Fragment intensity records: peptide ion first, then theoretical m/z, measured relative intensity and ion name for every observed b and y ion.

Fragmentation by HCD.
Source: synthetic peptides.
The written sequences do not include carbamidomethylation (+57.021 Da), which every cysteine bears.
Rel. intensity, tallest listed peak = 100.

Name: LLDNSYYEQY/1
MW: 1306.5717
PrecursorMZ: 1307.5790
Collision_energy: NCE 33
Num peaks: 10
182.081 44 y1
227.175 83 b2
310.140 83 y2
342.202 100 b3
456.245 51 b4
543.277 92 b5
602.246 12 y4
706.341 32 b6
869.404 12 b7
998.447 7 b8

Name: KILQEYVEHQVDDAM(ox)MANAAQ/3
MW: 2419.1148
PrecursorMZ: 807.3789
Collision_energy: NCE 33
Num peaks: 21
147.076 100 y1
218.114 38 y2
242.186 4 b2
289.151 4 y3
355.270 4 b3
570.806 3 b9(2+)
612.372 3 b5
634.835 9 b10(2+)
684.370 8 b11(2+)
741.883 6 b12(2+)
775.435 3 b6
799.396 23 b13(2+)
834.915 37 b14(2+)
908.433 35 b15(2+)
973.953 6 b16(2+)
1003.546 6 b8
1009.471 5 b17(2+)
1066.493 3 b18(2+)
1102.012 3 b19(2+)
1140.605 3 b9
1268.663 2 b10

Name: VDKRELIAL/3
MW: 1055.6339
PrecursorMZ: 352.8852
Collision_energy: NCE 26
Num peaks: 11
132.102 100 y1
203.139 21 y2
215.103 14 b2
314.674 3 b5(2+)
343.198 5 b3
371.216 19 b6(2+)
427.758 28 b7(2+)
463.277 17 b8(2+)
479.290 3 y8(2+)
628.341 9 b5
741.425 31 b6

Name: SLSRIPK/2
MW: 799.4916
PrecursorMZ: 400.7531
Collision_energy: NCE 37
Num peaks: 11
147.113 16 y1
201.123 11 b2
222.632 8 b4(2+)
244.166 44 y2
288.155 2 b3
300.695 1 y5(2+)
444.257 80 b4
513.351 5 y4
557.341 14 b5
600.383 100 y5
713.467 10 y6

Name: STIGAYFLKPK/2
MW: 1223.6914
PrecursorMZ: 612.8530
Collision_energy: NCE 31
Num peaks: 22
147.113 10 y1
189.087 37 b2
244.166 59 y2
302.171 2 b3
359.193 10 b4
372.261 23 y3
398.242 2 y6(2+)
430.230 6 b5
433.760 5 y7(2+)
462.271 12 y8(2+)
485.345 16 y4
518.813 41 y9(2+)
569.337 5 y10(2+)
593.293 4 b6
632.413 38 y5
740.361 3 b7
795.476 37 y6
853.445 3 b8
866.513 18 y7
923.535 100 y8
981.540 1 b9
1036.619 29 y9

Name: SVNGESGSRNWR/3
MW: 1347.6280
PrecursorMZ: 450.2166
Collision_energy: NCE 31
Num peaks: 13
175.119 8 y1
187.108 8 b2
238.124 1 y3(2+)
361.198 1 y2
388.202 1 y6(2+)
431.718 10 y7(2+)
496.239 2 y8(2+)
524.750 18 y9(2+)
574.247 4 b6
581.771 100 y10(2+)
587.765 3 b11(2+)
631.305 3 y11(2+)
988.444 1 b10

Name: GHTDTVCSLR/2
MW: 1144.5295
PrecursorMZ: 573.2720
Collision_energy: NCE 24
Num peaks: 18
175.119 5 y1
195.088 100 b2
288.203 1 y2
296.135 21 b3
375.235 3 y3
411.162 7 b4
476.232 1 y8(2+)
512.210 4 b5
535.266 10 y4
544.761 13 y9(2+)
611.278 4 b6
634.334 8 y5
735.382 12 y6
771.309 2 b7
850.409 34 y7
858.341 1 b8
951.456 94 y8
971.425 2 b9

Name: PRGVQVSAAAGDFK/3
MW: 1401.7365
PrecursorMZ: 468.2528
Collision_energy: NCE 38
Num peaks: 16
147.113 62 y1
254.161 7 b2
269.658 35 b5(2+)
294.181 72 y2
311.183 8 b3
362.709 7 b7(2+)
409.208 6 y3
410.251 41 b4
466.230 30 y4
537.267 44 y5
538.310 100 b5
608.304 41 y6
637.378 9 b6
679.341 26 y7
724.410 7 b7
766.373 20 y8

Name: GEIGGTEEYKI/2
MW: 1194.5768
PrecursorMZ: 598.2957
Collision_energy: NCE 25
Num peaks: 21
132.102 4 y1
187.071 36 b2
260.197 16 y2
300.155 12 b3
357.177 7 b4
414.198 1 b5
420.211 1 y7(2+)
423.260 9 y3
448.722 1 y8(2+)
505.264 48 y9(2+)
515.246 1 b6
532.748 2 b10(2+)
552.303 4 y4
644.289 1 b7
681.345 6 y5
773.331 2 b8
782.393 6 y6
839.415 24 y7
896.436 100 y8
1009.520 27 y9
1064.490 2 b10

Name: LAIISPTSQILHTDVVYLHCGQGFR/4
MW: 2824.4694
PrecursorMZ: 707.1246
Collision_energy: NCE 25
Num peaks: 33
175.119 1 y1
185.128 25 b2
298.213 30 b3
322.187 1 y2
411.297 6 b4
431.193 3 y7(2+)
487.735 2 y8(2+)
498.329 4 b5
563.604 1 y14(3+)
564.289 2 y5
569.267 2 y9(2+)
618.801 1 y10(2+)
668.335 2 y11(2+)
710.690 2 y18(3+)
724.320 3 y6
725.848 1 y12(2+)
744.372 3 y19(3+)
776.723 61 y20(3+)
805.734 100 y21(3+)
843.429 44 y22(3+)
844.902 4 y14(2+)
861.378 4 y7
881.123 15 y23(3+)
901.444 4 y15(2+)
904.802 5 y24(3+)
957.986 2 y16(2+)
974.463 1 y8
1022.015 1 y17(2+)
1065.531 2 y18(2+)
1116.055 1 y19(2+)
1137.526 1 y9
1164.581 3 y20(2+)
1208.097 3 y21(2+)